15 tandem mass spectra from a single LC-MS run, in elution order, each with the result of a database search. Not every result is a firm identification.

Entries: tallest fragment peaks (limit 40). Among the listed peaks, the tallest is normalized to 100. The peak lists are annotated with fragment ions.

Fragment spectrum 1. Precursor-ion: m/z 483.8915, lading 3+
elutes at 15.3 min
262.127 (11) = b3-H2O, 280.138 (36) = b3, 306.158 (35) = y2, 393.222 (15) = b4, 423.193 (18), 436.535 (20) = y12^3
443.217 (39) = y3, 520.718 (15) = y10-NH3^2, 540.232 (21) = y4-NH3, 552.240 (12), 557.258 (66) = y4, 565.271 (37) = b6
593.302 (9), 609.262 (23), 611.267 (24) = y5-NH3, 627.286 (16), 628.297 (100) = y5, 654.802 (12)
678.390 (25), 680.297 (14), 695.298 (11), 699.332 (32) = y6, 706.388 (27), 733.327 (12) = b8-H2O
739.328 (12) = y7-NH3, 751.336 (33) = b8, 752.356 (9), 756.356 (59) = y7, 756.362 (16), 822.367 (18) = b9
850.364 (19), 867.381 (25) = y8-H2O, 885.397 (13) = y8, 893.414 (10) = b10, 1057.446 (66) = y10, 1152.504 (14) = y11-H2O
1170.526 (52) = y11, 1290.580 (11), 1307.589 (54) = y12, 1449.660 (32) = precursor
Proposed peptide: AAHLGDEGAANHMR
Reliability: 0.99
Next best: n/a
Precursor mass error: -3.6 ppm
Precursor neutral mass: 1448.653 Da

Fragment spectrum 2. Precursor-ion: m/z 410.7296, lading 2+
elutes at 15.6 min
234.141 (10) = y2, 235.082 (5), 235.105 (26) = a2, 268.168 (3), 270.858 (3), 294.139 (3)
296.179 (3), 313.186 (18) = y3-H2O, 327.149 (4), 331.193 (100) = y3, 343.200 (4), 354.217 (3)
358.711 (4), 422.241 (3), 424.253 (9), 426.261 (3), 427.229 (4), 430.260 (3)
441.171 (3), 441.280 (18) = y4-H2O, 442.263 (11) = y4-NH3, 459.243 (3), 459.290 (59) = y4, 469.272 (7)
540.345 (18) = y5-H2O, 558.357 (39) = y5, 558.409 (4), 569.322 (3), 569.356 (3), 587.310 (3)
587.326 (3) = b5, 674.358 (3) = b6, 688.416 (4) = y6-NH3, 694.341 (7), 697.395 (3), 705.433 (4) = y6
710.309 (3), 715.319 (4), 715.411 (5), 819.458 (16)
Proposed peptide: DFVKPSK
Reliability: 0.99
Next best: n/a
Precursor mass error: -5.4 ppm
Precursor neutral mass: 819.445 Da

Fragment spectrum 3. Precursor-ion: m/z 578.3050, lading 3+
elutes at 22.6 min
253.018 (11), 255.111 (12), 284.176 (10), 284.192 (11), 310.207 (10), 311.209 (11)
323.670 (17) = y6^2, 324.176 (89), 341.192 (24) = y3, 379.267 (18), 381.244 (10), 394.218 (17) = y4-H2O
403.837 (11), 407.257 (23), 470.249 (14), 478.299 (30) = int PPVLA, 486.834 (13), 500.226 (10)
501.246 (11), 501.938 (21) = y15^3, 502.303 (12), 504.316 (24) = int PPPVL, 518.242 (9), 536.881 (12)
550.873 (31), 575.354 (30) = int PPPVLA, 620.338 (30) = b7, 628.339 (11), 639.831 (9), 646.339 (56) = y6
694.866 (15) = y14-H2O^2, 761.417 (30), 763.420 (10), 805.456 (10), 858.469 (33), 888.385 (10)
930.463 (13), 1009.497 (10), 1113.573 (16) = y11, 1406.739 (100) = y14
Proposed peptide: ASAPPPVLAPADPHAGHK
Reliability: 0.55
Next best: n/a
Precursor neutral mass: 1731.893 Da

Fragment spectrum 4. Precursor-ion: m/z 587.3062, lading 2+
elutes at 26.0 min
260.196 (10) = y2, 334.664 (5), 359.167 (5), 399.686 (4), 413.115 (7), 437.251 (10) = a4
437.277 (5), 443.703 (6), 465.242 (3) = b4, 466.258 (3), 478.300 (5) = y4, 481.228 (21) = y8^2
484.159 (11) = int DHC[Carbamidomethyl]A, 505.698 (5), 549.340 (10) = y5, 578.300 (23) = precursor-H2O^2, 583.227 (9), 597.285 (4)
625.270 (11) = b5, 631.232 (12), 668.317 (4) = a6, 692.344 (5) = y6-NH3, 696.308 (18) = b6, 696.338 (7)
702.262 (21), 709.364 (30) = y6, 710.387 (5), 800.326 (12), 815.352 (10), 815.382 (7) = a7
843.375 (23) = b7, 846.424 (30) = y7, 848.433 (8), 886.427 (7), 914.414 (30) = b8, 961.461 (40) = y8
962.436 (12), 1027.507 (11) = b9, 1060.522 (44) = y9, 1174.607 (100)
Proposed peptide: LVDHC[Carbamidomethyl]AFALK
Reliability: 0.99
Next best: n/a
Precursor mass error: -2.9 ppm
Precursor neutral mass: 1172.598 Da

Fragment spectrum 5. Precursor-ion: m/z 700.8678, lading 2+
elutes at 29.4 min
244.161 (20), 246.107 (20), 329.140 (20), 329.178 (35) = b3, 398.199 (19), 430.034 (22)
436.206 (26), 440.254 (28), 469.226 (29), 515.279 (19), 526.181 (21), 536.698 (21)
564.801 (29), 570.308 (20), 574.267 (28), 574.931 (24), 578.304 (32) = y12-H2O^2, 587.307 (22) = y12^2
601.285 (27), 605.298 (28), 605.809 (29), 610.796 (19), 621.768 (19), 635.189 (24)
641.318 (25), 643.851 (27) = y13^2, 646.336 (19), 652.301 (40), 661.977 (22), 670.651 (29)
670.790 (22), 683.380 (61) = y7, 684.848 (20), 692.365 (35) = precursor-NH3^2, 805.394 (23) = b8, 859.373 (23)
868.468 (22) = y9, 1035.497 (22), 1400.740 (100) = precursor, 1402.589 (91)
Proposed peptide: NLTGFNASPPVAGR
Reliability: 0.65
Next best: n/a
Precursor neutral mass: 1399.721 Da

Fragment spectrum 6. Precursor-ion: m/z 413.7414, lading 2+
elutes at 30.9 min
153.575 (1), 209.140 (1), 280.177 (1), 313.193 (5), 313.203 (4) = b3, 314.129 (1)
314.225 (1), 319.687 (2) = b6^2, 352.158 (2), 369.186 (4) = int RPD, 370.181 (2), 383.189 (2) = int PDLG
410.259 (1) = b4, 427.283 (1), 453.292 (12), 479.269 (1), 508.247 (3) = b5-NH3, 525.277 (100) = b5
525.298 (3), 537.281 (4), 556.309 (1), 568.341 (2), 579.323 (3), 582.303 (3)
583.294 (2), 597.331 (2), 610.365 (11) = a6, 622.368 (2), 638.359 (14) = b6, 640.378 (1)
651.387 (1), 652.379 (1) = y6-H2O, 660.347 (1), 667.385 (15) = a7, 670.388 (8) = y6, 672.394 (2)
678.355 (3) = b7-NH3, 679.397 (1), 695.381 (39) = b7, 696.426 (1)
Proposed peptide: GVRPDLGL
Reliability: 0.99
Next best: n/a
Precursor mass error: -3.1 ppm
Precursor neutral mass: 825.468 Da

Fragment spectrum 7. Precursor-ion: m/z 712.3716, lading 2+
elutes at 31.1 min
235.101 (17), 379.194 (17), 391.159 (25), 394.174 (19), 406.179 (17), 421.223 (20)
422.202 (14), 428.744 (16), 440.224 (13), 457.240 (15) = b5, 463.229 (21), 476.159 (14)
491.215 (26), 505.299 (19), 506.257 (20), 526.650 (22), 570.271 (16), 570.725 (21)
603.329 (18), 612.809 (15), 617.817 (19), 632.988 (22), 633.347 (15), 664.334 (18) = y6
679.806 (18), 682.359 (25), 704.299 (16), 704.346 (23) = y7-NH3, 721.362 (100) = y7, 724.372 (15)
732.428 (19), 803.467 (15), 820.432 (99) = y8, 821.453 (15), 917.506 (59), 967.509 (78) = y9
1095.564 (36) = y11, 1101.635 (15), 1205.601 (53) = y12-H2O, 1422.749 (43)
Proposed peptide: LSQGAFVGSTVAMR
Reliability: 0.90
Next best: n/a
Precursor mass error: -0.2 ppm
Precursor neutral mass: 1422.729 Da

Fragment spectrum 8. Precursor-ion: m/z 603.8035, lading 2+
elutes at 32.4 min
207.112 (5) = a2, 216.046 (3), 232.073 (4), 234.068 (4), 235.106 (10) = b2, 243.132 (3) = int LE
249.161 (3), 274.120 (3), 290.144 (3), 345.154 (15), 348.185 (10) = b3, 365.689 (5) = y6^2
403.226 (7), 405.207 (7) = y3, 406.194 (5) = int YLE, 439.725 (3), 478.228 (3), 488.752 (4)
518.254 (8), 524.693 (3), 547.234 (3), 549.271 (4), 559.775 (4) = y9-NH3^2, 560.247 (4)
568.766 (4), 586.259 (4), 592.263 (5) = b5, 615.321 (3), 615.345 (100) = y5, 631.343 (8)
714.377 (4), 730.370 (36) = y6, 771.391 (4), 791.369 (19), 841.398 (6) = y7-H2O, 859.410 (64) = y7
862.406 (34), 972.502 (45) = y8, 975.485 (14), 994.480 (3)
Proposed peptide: AYLEDPLETR
Reliability: 0.99
Next best: n/a
Precursor mass error: -0.3 ppm
Precursor neutral mass: 1205.592 Da

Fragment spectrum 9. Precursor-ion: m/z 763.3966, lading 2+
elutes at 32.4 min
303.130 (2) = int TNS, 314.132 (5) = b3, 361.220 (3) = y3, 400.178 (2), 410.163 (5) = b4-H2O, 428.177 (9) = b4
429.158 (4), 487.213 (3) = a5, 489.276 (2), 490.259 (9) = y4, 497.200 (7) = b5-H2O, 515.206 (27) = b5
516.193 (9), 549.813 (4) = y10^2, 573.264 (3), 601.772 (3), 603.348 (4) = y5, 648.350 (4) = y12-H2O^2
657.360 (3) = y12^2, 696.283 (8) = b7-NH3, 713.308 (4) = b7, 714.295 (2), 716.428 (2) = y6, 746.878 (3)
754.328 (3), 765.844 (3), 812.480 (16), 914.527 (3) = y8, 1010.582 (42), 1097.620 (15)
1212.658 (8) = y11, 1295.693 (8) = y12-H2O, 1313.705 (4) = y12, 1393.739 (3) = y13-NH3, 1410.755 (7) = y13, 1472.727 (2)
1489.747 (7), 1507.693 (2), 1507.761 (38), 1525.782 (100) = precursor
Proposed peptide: DPTNSPTPLIQ[Deamidated]VSR
Reliability: 0.98
Next best: n/a
Precursor mass error: +0.2 ppm
Precursor neutral mass: 1524.779 Da

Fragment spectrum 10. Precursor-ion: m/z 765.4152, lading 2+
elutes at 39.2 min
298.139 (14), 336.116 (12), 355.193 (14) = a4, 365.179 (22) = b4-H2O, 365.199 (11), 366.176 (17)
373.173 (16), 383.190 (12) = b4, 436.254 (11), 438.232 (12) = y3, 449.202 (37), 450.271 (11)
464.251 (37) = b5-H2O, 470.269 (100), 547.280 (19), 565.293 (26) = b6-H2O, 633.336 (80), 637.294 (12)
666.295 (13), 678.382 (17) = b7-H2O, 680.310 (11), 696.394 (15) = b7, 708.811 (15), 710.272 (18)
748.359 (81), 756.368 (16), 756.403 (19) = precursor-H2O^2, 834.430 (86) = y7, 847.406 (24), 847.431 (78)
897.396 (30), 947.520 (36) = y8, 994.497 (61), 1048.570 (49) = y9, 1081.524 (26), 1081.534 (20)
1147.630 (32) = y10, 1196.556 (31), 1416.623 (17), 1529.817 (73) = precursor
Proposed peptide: EPGVVTLPQ[Deamidated]GLQYK
Reliability: 0.80
Next best: n/a
Precursor neutral mass: 1528.816 Da

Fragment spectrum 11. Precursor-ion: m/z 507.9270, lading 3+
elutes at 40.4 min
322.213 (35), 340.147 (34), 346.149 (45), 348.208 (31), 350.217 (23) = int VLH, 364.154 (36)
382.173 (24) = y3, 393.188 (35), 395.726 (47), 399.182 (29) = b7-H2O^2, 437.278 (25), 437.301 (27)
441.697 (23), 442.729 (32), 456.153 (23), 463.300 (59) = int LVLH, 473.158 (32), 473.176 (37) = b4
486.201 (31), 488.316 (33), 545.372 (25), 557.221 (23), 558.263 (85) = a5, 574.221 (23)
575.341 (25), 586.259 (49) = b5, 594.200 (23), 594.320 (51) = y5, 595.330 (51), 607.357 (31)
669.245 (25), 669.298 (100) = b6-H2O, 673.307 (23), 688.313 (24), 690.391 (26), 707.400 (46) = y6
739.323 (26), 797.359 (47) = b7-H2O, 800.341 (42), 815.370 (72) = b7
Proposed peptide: DHYGLTQLVLHPE
Reliability: 0.90
Next best: n/a
Precursor mass error: -2.1 ppm
Precursor neutral mass: 1520.759 Da

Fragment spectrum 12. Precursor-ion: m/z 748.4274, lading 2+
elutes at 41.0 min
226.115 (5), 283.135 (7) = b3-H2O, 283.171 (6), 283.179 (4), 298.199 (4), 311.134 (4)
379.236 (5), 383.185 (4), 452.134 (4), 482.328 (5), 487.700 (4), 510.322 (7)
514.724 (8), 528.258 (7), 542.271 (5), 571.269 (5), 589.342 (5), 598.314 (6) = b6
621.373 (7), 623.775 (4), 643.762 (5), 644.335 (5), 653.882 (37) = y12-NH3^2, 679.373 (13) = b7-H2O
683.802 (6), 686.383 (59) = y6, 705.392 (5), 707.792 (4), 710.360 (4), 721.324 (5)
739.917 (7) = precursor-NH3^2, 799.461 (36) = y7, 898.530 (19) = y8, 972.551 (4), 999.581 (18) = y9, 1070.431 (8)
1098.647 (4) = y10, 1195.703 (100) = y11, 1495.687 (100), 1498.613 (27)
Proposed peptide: ATQPVTVLPISVDR
Reliability: 0.99
Next best: n/a
Precursor mass error: -0.2 ppm
Precursor neutral mass: 1494.840 Da

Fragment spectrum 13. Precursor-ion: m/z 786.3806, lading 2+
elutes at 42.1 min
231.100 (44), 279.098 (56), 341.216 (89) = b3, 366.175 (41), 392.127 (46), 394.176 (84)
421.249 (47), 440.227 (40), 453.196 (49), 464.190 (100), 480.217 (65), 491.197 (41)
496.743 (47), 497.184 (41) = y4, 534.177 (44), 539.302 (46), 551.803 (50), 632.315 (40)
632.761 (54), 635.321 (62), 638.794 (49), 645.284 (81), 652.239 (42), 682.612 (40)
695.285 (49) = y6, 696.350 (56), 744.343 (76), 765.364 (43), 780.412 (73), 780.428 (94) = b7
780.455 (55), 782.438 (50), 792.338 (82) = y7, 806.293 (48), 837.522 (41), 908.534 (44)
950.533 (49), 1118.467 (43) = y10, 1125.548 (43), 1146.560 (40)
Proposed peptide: LLNLPDNPPTAYDE
Reliability: 0.85
Next best: n/a
Precursor mass error: -3.1 ppm
Precursor neutral mass: 1570.747 Da

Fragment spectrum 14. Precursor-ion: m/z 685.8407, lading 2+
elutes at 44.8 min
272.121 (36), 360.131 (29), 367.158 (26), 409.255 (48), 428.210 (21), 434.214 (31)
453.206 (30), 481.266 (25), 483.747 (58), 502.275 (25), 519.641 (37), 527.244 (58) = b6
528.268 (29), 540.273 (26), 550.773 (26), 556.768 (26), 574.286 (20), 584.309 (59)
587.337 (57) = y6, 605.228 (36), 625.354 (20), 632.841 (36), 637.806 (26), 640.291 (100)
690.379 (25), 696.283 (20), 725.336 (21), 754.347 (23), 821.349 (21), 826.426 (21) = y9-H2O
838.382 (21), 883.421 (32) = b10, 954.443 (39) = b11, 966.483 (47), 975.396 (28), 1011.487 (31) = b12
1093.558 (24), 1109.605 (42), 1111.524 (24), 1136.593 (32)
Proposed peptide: GSPADVDAAVAGVLE
Reliability: 0.75
Next best: n/a
Precursor neutral mass: 1369.667 Da

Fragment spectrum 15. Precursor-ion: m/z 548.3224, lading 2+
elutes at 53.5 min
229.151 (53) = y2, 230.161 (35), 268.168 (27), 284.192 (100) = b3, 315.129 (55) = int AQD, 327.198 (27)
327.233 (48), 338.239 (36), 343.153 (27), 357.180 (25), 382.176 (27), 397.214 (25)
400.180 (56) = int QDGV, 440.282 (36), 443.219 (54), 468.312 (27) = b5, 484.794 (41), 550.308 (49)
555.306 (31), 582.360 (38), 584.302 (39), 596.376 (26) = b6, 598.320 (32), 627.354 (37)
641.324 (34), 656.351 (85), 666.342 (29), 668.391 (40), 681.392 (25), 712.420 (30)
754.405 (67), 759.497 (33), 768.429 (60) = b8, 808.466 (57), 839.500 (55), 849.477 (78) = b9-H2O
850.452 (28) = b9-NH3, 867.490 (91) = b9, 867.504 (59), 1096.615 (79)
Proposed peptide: GLLIAQDGVPL
Reliability: 0.99
Next best: n/a
Precursor mass error: -3.0 ppm
Precursor neutral mass: 1094.630 Da

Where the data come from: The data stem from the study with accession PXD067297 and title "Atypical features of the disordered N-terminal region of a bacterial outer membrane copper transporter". Species of origin: Caulobacter vibrioides NA1000. Experimental condition: strain: NA1000; medium: PYE. The peptides come from proteins digested with trypsin. Instrument | timsTOF Pro.